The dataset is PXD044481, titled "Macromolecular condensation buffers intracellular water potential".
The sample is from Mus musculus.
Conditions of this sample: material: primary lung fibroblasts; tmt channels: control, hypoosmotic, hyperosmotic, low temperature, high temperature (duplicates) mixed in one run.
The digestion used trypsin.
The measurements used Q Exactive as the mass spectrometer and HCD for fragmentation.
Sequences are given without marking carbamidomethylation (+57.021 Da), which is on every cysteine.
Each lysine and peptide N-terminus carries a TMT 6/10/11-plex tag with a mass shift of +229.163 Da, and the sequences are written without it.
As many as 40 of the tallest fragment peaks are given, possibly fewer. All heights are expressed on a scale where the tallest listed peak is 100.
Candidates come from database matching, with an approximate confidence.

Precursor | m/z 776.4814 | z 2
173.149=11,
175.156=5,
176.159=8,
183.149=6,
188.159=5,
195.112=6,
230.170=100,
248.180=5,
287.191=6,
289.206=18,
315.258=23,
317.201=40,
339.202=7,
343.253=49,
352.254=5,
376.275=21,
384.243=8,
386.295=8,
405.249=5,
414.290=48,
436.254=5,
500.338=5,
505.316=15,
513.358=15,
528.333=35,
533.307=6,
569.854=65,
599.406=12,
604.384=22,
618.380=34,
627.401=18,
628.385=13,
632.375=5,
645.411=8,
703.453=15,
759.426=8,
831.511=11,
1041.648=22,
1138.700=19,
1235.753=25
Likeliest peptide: SPPPIQVVEK
Assignment confidence: 99%
PTMs: only the fixed ones
Molecular formula: C66[13C]8H124N14[15N]2O19
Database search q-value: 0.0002
Source protein: Sushi, von Willebrand factor type A, EGF and pentraxin domain-containing protein 1 (Svep1, A2AVA0)
Protein positions: 655-664
Species: Mus musculus
Order taken from the database: P4-I5
Assignments: [(376.275, "y1"), (505.316, "y2"), (604.384, "y3"), (703.453, "y4"), (831.511, "y5"), (1041.648, "y7"), (1138.700, "y8"), (569.854, "y8²⁺"), (1235.753, "y9"), (618.380, "y9²⁺"), (317.201, "b1"), (289.206, "a1"), (195.112, "int PP"), (339.202, "int PIQ"), (405.249, "int PPPI"), (436.254, "int PPIQ"), (533.307, "int PPPIQ"), (632.375, "int PPPIQV"), (230.170, "intact tag")]